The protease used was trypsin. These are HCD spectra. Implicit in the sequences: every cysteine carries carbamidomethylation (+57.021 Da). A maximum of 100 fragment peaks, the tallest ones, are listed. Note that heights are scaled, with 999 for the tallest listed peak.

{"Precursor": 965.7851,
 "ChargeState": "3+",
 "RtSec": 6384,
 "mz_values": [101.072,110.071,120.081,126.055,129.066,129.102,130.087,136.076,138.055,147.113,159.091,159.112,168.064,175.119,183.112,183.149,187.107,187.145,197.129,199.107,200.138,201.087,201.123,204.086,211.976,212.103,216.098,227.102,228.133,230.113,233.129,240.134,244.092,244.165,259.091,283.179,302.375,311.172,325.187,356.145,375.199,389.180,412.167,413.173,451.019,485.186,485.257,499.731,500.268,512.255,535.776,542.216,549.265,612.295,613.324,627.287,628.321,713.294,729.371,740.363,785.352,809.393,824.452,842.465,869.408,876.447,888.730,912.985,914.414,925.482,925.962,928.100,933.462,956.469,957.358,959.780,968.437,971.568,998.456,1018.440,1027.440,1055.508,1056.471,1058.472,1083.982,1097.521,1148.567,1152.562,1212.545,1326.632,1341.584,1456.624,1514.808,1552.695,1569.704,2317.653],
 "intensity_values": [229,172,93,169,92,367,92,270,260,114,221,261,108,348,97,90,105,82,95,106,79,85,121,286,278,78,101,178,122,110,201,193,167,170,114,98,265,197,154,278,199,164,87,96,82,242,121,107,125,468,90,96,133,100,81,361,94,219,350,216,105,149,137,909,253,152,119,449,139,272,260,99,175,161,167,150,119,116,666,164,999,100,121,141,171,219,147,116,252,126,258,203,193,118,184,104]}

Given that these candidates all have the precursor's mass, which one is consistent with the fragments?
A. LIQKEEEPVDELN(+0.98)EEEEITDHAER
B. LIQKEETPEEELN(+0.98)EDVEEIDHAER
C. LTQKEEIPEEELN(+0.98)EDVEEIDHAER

It is C, LTQKEEIPEEELN(+0.98)EDVEEIDHAER.

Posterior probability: 99%
Fragment ions: 175.119 y1, 375.199 y3, 512.255 y4, 627.287 y5, 740.363 y6, 869.408 y7, 998.456 y8, 499.731 y8^2+, 1097.521 y9, 549.265 y9^2+, 1212.545 y10, 1341.584 y11, 1456.624 y12, 1569.704 y13, 785.352 y13^2+, 914.414 y15^2+, 1027.440 y17^2+, 1083.982 y18^2+, 928.100 y23^3+, 729.371 b6, 842.465 b7, 1326.632 b11, 1552.695 y13-17, 1018.440 y17-18^2+, 197.129 b2-18, 325.187 b3-18, 824.452 b7-18, 187.145 a2, 959.780 parent-18^3+, 199.107 internal-PE-28, 201.087 internal-AE, 212.103 internal-TQ-18, 227.102 internal-PE, 230.113 internal-TQ, 259.091 internal-EE, 356.145 internal-PEE, 485.186 internal-PEEE, 500.268 internal-KEEI, 713.294 internal-PEEELN(+0.98), 101.072 imm(Q), 110.071 imm(H)